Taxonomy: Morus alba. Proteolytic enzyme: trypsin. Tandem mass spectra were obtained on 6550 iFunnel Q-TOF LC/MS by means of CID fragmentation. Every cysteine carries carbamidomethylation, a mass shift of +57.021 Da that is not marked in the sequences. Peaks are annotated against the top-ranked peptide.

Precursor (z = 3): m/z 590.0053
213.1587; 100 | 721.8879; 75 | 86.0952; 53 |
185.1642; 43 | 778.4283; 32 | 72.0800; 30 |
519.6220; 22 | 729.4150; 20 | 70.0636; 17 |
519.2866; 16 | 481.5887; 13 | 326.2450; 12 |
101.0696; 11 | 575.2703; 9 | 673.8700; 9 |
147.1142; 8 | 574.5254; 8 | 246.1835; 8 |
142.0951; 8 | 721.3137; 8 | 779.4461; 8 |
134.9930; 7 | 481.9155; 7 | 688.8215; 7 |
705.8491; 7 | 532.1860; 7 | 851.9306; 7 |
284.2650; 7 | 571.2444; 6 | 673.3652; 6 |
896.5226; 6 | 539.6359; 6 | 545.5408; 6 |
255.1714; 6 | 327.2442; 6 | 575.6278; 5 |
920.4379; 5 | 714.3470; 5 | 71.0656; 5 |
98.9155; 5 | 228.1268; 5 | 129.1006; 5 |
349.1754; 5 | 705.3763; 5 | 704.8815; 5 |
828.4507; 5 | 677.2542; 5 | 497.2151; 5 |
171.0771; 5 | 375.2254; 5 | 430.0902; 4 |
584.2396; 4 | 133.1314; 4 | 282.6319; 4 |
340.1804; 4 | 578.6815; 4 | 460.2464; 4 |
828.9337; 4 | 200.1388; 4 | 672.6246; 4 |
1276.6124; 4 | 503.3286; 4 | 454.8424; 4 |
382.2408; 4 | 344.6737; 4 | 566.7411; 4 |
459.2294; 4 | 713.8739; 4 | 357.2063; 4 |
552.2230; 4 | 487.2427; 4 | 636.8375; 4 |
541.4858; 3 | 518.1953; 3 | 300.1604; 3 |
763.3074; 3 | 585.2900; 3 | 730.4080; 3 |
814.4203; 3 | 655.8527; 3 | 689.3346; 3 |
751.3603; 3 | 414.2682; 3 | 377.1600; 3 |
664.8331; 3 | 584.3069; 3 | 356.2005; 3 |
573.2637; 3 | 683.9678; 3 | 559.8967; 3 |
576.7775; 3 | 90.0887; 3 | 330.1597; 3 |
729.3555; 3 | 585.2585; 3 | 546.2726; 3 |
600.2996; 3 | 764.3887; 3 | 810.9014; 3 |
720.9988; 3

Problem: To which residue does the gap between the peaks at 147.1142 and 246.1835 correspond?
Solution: The two peaks differ by 99.0693; this matches valine (V), residue mass 99.0684.

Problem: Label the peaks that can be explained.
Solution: y(1) = 147.1142, y(2) = 246.1835, y(3) = 375.2254, y(4) = 503.3286, y(6) = 729.4150, y(11)(2+) = 673.3652, y(12)(2+) = 721.8879, y(13)(2+) = 778.4283, y(13)(3+) = 519.2866, b(2) = 213.1587, b(3) = 326.2450, y(3)-H2O = 357.2063, y(6)-H2O(2+) = 356.2005, y(11)-NH3(2+) = 664.8331, a(2) = 185.1642, imm(P) = 70.0636, imm(V) = 72.0800, imm(L/I) = 86.0952, y(13)(3+)+i = 519.6220, y(11)(2+)+i = 673.8700

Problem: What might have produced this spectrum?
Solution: LVLPQFNNLPEKEVK [0.99]